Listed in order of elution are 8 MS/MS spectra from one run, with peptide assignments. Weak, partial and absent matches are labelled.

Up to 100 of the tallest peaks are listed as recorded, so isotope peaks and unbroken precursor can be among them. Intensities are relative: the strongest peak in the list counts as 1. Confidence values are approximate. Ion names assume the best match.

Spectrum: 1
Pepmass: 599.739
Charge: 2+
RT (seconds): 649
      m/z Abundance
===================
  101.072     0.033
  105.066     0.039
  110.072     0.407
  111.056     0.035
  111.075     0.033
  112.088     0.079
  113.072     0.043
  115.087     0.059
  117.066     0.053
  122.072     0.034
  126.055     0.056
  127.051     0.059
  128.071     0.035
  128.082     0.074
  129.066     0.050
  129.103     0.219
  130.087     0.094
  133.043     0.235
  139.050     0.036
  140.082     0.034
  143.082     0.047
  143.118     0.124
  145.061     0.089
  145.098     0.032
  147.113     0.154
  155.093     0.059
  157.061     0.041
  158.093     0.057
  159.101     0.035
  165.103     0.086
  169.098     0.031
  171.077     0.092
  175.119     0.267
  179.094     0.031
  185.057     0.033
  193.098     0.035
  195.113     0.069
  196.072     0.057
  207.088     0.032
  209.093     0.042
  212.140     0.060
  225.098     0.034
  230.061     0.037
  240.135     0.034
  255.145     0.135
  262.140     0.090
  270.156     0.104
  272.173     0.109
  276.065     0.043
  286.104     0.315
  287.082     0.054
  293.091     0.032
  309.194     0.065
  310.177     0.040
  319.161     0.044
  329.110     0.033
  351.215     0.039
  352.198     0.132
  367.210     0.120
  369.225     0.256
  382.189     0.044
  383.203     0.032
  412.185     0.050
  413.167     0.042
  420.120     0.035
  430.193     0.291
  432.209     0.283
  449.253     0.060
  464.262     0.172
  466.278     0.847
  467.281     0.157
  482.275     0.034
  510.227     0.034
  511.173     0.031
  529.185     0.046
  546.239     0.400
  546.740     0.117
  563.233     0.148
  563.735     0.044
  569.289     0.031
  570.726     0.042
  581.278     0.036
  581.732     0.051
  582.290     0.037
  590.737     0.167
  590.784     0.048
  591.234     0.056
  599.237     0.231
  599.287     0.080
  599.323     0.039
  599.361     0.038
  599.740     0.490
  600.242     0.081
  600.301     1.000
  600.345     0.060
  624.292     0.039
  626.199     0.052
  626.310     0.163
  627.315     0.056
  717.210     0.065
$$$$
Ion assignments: 110.072 Imm-H, 111.075 Imm-H+i, 112.088 Imm-R-NH3, 117.066 a2, 127.051 b2-H2O, 133.043 Imm-C(cam), 145.061 b2, 158.093 y1-NH3, 175.119 y1, 255.145 y2-NH3, 272.173 y2, 287.082 b3-H2O, 351.215 y3-H2O, 352.198 y3-NH3, 369.225 y3, 420.120 b4, 449.253 y4-NH3, 466.278 y4, 467.281 y4+i, 590.737 prec-H2O²⁺, 591.234 prec-H2O²⁺+i, 599.740 prec²⁺, 600.242 prec²⁺+i, 626.310 y5, 627.315 y5+i
Sequence: GSC[+57.0215]DH[+15.9949]C[+57.0215]PPPR - 0.70
Measured neutral mass: 1197.463 Da

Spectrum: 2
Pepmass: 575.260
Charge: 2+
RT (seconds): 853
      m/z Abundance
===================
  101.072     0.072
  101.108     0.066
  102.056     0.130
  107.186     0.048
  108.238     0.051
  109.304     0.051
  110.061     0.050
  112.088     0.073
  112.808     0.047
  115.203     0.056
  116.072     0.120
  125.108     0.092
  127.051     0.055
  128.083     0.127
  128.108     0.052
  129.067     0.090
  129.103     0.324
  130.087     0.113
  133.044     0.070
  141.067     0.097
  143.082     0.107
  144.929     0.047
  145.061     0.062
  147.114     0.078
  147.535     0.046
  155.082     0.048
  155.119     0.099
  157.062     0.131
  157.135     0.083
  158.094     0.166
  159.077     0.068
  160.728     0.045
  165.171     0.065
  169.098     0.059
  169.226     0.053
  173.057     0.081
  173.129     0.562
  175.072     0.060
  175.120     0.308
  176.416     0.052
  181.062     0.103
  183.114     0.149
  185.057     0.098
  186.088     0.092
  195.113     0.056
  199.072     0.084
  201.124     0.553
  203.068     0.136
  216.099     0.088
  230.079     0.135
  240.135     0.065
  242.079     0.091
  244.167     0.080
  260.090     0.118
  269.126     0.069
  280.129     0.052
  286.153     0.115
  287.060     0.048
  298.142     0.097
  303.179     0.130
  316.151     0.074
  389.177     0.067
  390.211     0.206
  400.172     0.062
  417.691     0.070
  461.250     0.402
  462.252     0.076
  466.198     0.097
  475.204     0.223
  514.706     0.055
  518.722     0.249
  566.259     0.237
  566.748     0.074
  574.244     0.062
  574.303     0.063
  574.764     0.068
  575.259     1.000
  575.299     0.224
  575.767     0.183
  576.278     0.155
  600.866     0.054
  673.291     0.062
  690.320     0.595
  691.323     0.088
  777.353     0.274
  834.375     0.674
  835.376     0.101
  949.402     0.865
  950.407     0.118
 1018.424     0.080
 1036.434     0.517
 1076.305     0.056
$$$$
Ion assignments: 101.072 Imm-Q, 112.088 Imm-R-NH3, 127.051 int(GS-H2O), 141.067 int(AS-H2O), 145.061 int(GS), 158.094 y1-NH3, 159.077 int(AS), 173.057 int(DG), 173.129 a2, 175.072 int(SD-CO), 175.120 y1, 183.114 b2-H2O, 185.057 int(SD-H2O), 201.124 b2, 203.068 int(SD), 216.099 int(SQ), 230.079 int(NN[+0.9840]), 242.079 int(SDG-H2O), 260.090 int(SDG), 280.129 y5-NH3²⁺, 286.153 y2-NH3, 298.142 b3-H2O, 303.179 y2, 316.151 b3, 389.177 y7²⁺, 390.211 y3, 417.691 y8²⁺, 461.250 y4, 462.252 y4+i, 466.198 y9-H2O²⁺, 475.204 y9²⁺, 518.722 y10²⁺, 566.259 prec-H2O²⁺, 566.748 prec-NH3²⁺, 673.291 y6-NH3, 690.320 y6, 691.323 y6+i, 777.353 y7, 834.375 y8, 835.376 y8+i, 949.402 y9, 950.407 y9+i, 1018.424 y10-H2O, 1036.434 y10
Sequence: LSDGSNN[+0.9840]ASQR - 0.90; else LSDGSN[+0.9840]NASQR - 0.10
PTMs: deamidation on N7
Calculated monoisotopic mass: 1148.5058 Da
Measured neutral mass: 1148.505 Da

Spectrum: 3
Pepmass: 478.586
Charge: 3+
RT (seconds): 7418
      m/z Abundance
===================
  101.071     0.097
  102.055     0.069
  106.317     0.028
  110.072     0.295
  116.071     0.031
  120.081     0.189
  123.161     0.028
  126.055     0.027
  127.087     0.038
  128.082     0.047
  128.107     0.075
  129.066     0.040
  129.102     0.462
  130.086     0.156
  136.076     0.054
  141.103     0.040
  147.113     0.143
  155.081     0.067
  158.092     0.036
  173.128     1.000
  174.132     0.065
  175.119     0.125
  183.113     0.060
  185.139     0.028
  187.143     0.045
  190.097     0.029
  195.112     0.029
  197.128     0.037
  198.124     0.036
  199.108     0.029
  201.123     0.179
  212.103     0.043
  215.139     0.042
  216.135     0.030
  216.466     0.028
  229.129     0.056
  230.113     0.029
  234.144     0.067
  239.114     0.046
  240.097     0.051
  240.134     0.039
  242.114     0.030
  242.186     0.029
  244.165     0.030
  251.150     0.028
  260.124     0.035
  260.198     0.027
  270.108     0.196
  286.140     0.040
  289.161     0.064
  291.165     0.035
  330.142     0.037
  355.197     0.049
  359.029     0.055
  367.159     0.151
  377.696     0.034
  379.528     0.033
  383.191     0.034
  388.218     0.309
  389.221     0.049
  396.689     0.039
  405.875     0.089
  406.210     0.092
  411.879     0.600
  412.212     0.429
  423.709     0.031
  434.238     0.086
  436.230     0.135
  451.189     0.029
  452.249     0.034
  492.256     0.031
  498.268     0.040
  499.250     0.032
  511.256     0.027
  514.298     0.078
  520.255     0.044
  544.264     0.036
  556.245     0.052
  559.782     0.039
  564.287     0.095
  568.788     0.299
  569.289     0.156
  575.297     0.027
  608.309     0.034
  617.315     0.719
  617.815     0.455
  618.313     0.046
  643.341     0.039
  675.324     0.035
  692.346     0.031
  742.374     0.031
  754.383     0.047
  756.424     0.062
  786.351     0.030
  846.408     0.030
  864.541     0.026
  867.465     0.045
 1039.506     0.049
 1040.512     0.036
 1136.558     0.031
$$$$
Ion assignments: 101.071 Imm-Q, 110.072 Imm-H, 127.087 int(PG-CO), 129.102 y1-H2O, 130.086 y1-NH3, 147.113 y1, 155.081 int(PG), 173.128 a2, 174.132 a2+i, 183.113 b2-H2O, 195.112 int(PP), 201.123 b2, 212.103 int(TQ-H2O), 216.135 y2-H2O, 230.113 int(TQ), 234.144 y2, 239.114 int(HT), 242.114 int(PGS), 251.150 int(IH), 270.108 int(PGD), 286.140 int(GDI), 291.165 y3, 367.159 int(PPGD), 377.696 y7²⁺, 379.528 y11³⁺, 383.191 int(PGDI), 388.218 y4, 389.221 y4+i, 411.879 y12³⁺, 412.212 y12³⁺+i, 434.238 y8²⁺, 452.249 b5, 498.268 y5-H2O, 499.250 y5-NH3, 511.256 y10-H2O²⁺, 520.255 y10²⁺, 559.782 y11-H2O²⁺, 568.788 y11²⁺, 569.289 y11²⁺+i, 608.309 y12-H2O²⁺, 754.383 y7, 867.465 y8, 1039.506 y10, 1040.512 y10+i, 1136.558 y11
Sequence: SIPPGDIHTQPGSK - 0.99
PTMs: none
Calculated monoisotopic mass: 1432.7310 Da
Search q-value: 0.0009
Measured neutral mass: 1432.736 Da
Termini: one end was not made by the enzyme

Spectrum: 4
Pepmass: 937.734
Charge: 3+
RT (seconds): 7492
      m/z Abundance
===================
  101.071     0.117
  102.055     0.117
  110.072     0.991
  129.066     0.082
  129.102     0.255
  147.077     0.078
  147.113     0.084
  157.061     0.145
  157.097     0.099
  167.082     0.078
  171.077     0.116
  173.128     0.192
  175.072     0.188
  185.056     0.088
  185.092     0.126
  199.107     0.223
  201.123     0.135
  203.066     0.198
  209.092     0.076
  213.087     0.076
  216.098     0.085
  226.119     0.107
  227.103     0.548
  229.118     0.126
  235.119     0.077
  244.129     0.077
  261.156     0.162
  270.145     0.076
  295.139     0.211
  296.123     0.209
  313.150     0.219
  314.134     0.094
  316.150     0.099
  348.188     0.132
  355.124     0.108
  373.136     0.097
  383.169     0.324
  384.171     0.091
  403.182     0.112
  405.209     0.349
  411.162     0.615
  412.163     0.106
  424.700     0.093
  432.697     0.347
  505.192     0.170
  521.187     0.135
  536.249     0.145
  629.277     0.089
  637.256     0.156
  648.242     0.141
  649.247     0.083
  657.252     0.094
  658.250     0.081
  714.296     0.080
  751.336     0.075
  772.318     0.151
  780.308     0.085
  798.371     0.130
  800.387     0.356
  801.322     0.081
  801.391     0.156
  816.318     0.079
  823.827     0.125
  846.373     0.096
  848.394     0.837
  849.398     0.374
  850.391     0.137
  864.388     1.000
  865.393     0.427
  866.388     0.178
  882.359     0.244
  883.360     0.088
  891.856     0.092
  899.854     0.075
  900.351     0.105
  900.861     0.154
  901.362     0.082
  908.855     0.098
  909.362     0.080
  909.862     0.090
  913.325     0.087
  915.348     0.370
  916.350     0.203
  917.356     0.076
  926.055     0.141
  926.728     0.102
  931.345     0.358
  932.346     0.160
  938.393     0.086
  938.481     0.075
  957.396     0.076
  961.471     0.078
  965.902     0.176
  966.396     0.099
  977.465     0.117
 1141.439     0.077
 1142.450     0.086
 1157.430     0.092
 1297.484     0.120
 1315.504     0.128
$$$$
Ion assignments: 101.071 Imm-Q, 102.055 Imm-E, 110.072 Imm-H, 129.102 y1-H2O, 147.113 y1, 175.072 a2, 185.056 b2-H2O, 203.066 b2, 244.129 y2-NH3, 261.156 y2, 295.139 int(PSQ-H2O), 313.150 int(PSQ), 316.150 int(SID), 348.188 y3, 383.169 a4, 384.171 a4+i, 403.182 int(SSID), 405.209 y4, 411.162 b4, 412.163 b4+i, 432.697 y8²⁺, 505.192 int(PEYD), 521.187 int(EYDP[+15.9949]), 637.256 b6, 657.252 b12-H2O²⁺, 780.308 b14²⁺, 800.387 y8-CH4SO, 801.391 y8-CH4SO+i, 823.827 b15²⁺, 846.373 y8-H2O, 864.388 y8, 865.393 y8+i, 908.855 b17-H2O²⁺, 909.362 b17-H2O²⁺+i, 909.862 b17-H2O²⁺+2i, 915.348 b8, 916.350 b8+i, 917.356 b8+2i, 977.465 y9, 1157.430 b10
Sequence: DSAHPEYDP[+15.9949]ESSIDSSTIPSQM[+15.9949]GSNK - 0.25; else DSAHPEYDP[+15.9949]ESSIDSSTIP[+15.9949]SQMGSNK - 0.20
Measured neutral mass: 2810.180 Da

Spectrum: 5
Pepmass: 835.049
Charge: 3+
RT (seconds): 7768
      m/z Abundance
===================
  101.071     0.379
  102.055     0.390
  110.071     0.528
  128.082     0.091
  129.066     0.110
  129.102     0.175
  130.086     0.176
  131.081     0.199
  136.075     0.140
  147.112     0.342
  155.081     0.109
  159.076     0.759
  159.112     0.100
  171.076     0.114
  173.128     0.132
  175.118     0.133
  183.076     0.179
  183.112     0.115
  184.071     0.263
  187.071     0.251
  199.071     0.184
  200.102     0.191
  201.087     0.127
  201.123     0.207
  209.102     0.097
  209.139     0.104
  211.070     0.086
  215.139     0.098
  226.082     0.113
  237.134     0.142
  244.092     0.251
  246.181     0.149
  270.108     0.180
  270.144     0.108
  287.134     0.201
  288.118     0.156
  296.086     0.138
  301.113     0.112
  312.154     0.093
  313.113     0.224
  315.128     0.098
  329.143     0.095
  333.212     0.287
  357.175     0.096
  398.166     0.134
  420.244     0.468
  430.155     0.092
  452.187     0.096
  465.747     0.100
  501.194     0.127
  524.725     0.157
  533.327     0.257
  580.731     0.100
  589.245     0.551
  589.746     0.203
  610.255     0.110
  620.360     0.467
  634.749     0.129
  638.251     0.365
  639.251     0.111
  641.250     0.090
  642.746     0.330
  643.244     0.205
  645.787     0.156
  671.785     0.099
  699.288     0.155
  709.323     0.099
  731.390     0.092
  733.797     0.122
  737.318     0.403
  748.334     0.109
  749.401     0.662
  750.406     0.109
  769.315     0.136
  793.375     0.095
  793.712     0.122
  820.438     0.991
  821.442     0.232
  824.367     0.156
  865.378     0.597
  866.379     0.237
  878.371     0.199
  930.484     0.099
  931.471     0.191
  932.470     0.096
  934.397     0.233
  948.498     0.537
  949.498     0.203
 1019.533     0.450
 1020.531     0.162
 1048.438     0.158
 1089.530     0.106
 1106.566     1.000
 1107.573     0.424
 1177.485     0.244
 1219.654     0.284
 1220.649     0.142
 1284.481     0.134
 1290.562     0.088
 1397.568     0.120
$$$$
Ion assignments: no ion series assigned
Sequence: none found
Measured neutral mass: 2502.125 Da

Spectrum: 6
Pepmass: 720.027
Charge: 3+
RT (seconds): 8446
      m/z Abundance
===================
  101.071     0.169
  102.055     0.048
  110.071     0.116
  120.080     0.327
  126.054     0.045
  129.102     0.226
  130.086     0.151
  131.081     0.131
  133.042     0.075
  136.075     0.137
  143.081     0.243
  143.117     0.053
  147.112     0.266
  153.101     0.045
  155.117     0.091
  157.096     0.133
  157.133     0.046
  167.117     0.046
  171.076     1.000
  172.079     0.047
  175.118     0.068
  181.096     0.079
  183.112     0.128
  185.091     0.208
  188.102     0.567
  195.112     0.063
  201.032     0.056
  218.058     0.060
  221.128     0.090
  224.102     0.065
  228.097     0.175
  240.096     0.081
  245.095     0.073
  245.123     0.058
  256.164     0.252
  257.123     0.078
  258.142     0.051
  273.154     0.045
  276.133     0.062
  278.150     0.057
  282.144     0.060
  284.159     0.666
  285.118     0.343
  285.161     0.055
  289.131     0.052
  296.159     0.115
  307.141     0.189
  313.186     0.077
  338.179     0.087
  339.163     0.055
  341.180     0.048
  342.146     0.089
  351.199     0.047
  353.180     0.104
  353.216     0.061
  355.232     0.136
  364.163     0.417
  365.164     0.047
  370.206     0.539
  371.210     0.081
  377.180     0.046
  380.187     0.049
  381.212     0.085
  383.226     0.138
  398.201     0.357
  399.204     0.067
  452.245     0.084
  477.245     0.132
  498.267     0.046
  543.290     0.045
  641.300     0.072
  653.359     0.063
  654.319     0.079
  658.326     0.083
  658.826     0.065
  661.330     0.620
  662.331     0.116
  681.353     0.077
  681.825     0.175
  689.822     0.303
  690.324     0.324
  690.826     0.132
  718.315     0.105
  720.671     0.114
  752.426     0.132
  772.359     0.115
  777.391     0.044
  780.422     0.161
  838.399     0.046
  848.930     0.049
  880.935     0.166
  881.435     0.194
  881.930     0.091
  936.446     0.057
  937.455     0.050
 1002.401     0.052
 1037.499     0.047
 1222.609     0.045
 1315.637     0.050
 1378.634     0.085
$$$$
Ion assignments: 101.071 Imm-Q, 120.080 Imm-F, 129.102 y1-H2O, 130.086 y1-NH3, 133.042 Imm-C(cam), 147.112 y1, 228.097 b3, 257.123 a4, 284.159 int(P[+15.9949]GL), 285.118 b4, 285.161 int(P[+15.9949]GL)+i, 289.131 y2-H2O, 307.141 y2, 341.180 int(GP[+15.9949]GL), 342.146 int(PPM[+15.9949]), 364.163 y3, 365.164 y3+i, 370.206 a5, 371.210 a5+i, 377.180 int(TFQ), 380.187 b5-H2O, 383.226 int(P[+15.9949]GIV), 398.201 b5, 399.204 b5+i, 477.245 y4, 641.300 y11²⁺, 653.359 a8, 661.330 y6, 662.331 y6+i, 681.353 b8, 689.822 y12²⁺, 690.324 y12²⁺+i, 690.826 y12²⁺+2i, 718.315 int(PPM[+15.9949]TFQ), 752.426 a9, 772.359 y7-NH3, 780.422 b9, 848.930 y16-CH4SO²⁺, 880.935 y16²⁺, 881.435 y16²⁺+i, 881.930 y16²⁺+2i, 936.446 y8, 937.455 y8+i, 1037.499 y9, 1222.609 b13, 1378.634 y12
Sequence: GGP[+15.9949]GLP[+15.9949]GIVPPM[+15.9949]TFQP[+15.9949]AIGC[+57.0215]K - 0.55; else GGP[+15.9949]GLP[+15.9949]GIVPP[+15.9949]MTFQP[+15.9949]AIGC[+57.0215]K - 0.15
Measured neutral mass: 2157.059 Da

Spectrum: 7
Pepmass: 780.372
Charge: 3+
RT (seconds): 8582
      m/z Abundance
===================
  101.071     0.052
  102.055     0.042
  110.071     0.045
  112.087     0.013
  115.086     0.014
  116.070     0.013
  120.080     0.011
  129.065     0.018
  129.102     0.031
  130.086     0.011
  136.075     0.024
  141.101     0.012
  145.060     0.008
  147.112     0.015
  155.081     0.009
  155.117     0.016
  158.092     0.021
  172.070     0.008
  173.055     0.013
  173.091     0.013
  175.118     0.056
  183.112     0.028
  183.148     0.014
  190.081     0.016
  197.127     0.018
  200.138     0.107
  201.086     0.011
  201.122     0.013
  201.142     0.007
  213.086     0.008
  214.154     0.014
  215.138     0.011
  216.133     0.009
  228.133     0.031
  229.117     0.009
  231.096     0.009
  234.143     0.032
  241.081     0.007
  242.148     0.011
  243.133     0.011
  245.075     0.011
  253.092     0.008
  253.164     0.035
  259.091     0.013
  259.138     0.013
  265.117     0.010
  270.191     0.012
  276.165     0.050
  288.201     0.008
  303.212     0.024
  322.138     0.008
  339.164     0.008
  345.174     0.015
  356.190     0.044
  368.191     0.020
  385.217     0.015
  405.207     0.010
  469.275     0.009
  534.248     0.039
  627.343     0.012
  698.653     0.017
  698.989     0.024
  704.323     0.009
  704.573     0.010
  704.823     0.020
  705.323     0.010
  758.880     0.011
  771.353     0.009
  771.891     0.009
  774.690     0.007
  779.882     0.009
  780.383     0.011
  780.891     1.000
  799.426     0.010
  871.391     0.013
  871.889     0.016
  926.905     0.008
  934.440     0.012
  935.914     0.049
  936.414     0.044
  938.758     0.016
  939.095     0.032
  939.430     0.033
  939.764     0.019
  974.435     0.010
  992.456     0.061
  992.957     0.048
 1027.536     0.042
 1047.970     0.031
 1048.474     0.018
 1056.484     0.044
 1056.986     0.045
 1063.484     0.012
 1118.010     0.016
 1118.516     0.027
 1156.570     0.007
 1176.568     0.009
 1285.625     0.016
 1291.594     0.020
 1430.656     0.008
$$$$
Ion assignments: 101.071 Imm-Q, 102.055 Imm-E, 110.071 Imm-H, 129.102 y1-H2O, 130.086 y1-NH3, 147.112 y1, 173.091 y3-H2O²⁺, 200.138 a2, 201.142 a2+i, 216.133 y2-H2O, 228.133 b2, 234.143 y2, 339.164 b3-NH3, 345.174 y3-H2O, 356.190 b3, 469.275 b4, 771.353 y13²⁺, 774.690 prec-NH3³⁺, 871.391 y15²⁺, 871.889 y15²⁺+i, 926.905 y16-H2O²⁺, 935.914 y16²⁺, 936.414 y16²⁺+i, 992.456 y17²⁺, 992.957 y17²⁺+i, 1047.970 y18-NH3²⁺, 1048.474 y18-NH3²⁺+i, 1056.484 y18²⁺, 1056.986 y18²⁺+i
Sequence: NLQIEAEQAHN[+0.9840]NLEEEIESK - 0.50; else NLQIEAEQAHNN[+0.9840]LEEEIESK - 0.45
Measured neutral mass: 2338.094 Da

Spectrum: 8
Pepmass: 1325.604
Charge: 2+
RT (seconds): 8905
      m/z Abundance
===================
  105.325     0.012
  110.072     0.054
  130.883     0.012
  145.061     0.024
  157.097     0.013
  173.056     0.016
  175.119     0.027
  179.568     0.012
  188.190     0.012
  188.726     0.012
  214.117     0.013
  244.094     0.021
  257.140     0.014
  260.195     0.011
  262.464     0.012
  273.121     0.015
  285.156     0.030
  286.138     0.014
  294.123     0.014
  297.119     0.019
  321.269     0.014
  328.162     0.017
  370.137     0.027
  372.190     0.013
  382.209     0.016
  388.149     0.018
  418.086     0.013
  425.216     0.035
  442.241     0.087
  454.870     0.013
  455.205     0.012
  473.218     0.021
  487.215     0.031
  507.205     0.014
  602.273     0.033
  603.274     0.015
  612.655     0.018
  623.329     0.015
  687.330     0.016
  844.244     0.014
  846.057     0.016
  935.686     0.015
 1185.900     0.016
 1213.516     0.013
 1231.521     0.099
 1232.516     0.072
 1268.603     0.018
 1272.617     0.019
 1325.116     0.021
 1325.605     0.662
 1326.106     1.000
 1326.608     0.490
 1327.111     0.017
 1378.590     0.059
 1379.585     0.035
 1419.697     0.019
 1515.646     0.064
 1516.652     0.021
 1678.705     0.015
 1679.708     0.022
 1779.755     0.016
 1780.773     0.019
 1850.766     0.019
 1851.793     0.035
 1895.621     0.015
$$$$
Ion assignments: 110.072 Imm-H, 145.061 a2, 157.097 int(GV), 173.056 b2, 175.119 y1, 244.094 b3, 273.121 int(GASG), 328.162 y3-NH3, 370.137 b5-H2O, 388.149 b5, 425.216 y4-NH3, 442.241 y4, 455.205 int(HFP[+15.9949]G), 473.218 int(ATYH), 487.215 b6, 602.273 y5, 603.274 y5+i, 687.330 b8, 1213.516 y11-H2O, 1231.521 y11, 1232.516 y11+i, 1272.617 b13, 1325.605 prec²⁺, 1326.106 prec²⁺+i, 1326.608 prec²⁺+2i, 1327.111 prec²⁺+3i, 1378.590 y12, 1379.585 y12+i, 1419.697 b14, 1515.646 y13, 1516.652 y13+i, 1678.705 y14, 1679.708 y14+i, 1779.755 y15, 1780.773 y15+i
Sequence: DGASGVSLLATYHFP[+15.9949]GGC[+57.0215]IEC[+57.0215]PP[+15.9949]GR - 0.70
Measured neutral mass: 2649.193 Da

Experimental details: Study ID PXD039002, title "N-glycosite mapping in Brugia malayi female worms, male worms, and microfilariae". The sample was obtained from Brugia malayi. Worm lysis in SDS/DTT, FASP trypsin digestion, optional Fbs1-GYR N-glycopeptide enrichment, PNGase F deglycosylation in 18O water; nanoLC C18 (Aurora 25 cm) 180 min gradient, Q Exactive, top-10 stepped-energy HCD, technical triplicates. The sample was digested using trypsin. The instrument was Q Exactive.